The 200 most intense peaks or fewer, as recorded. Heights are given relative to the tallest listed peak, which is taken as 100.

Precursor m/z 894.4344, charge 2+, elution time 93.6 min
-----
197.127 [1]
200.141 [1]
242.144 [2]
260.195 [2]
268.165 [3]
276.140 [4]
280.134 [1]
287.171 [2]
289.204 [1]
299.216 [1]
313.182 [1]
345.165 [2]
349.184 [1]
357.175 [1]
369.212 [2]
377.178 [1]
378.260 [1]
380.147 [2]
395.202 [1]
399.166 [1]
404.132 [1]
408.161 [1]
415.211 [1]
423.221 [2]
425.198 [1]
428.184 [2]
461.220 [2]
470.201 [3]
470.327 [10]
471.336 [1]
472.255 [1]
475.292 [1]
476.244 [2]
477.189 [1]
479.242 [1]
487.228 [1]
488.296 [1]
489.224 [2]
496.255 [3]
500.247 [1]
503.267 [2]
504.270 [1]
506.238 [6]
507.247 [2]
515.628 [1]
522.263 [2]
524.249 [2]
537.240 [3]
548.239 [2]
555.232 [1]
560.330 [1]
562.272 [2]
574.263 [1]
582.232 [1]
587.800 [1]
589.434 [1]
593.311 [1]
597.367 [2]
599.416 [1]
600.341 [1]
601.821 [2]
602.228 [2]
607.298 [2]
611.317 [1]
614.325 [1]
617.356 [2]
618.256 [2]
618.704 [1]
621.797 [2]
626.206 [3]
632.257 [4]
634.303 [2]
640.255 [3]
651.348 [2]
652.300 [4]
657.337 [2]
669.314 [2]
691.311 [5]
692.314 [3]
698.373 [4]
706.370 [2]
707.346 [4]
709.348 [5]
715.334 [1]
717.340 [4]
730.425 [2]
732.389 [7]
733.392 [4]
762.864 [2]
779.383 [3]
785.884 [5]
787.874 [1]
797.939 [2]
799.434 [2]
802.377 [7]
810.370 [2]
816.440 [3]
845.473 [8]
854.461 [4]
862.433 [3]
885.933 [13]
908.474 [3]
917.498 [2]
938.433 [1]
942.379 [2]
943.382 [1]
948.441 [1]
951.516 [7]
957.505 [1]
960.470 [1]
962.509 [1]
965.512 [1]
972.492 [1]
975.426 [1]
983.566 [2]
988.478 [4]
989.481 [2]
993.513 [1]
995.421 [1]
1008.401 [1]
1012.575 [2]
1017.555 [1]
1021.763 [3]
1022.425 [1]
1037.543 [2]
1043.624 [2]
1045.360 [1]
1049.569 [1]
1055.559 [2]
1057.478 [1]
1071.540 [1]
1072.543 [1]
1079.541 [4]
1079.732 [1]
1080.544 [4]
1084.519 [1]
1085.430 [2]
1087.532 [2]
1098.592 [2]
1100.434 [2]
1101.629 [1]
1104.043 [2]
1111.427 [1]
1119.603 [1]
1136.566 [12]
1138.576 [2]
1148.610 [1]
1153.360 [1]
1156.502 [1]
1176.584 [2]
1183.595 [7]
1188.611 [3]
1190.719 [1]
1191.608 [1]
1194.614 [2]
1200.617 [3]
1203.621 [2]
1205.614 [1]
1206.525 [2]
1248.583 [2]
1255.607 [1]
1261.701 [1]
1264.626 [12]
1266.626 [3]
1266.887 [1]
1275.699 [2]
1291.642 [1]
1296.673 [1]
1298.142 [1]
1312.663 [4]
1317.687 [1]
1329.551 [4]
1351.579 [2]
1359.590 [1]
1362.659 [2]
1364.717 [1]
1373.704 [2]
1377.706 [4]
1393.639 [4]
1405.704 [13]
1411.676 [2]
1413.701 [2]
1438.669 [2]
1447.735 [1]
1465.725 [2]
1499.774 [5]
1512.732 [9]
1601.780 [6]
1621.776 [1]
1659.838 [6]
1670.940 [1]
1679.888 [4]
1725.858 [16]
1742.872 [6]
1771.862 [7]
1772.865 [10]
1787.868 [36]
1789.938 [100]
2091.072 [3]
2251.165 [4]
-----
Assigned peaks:
  260.195 y2+ +LK
  470.327 y4+ +PL
  617.356 y5+ +M[Oxidation]
  732.389 y6+ +D
  845.473 y7+ +I
  1079.541 y9+ +SM[Oxidation]
  1136.566 y10+ +G
  1264.626 y11+ +Q
  1411.676 y12+ +F
  1512.732 y13+ +T
  1659.838 y14+ +F
  377.178 b4+
  524.249 b5+ +F
  652.300 b6+ +Q
  600.341 y5-NH3+
  1200.617 y11-CH4SO+
  506.238 b5-H2O+
  634.303 b6-H2O+
  691.311 b7-H2O+
  349.184 a4+
  496.255 a5+
  862.433 parent-CH4SO++
  885.933 parent-NH3++
  1787.868 parent+
  692.314 b7-H2O+ isotope
  733.392 y6+ isotope
  1080.544 y9+ isotope
Likeliest peptide: GAFTFQGSM[Oxidation]IDM[Oxidation]PLLK 0.99
Modified residues: oxidation on M9 and oxidation on M12
Mass error: -5.1 ppm
Share of listed intensity explained: 25%
Bond coverage: 11 of 15
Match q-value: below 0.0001
Neutral mass: 1786.854 Da
Order not fixed by the main ion series: G1-A2, S8-M9, P13-L14, L15-K16

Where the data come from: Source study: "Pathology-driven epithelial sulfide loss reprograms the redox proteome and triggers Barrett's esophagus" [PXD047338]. Taxon: Homo sapiens. Protease used: trypsin. Measured on timsTOF Pro 2.